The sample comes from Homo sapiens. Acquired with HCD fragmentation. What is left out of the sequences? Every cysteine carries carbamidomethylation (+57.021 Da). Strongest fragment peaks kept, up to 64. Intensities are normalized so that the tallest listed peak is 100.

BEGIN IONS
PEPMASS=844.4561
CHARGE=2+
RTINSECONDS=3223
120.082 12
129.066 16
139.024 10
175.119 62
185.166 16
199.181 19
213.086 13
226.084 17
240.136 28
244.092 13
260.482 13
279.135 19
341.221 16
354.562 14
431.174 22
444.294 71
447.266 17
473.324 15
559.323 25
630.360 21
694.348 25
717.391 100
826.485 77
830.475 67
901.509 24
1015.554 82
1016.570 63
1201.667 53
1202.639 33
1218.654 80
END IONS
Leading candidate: GSIQTSVNALSADVLGR (confidence 0.99)
Mods: none
Chemical formula: C70H122N22O26
Theoretical neutral mass: 1686.8901 Da
Organism: Homo sapiens
Residues whose order the peaks leave open: G1-T5, S6-V7, V14-G16
Matched peaks:
175.119  y1
240.136  b3-H2O
444.294  y4
559.323  y5
630.360  y6
717.391  y7
830.475  y8
901.509  y9
1015.554  y10
1201.667  y12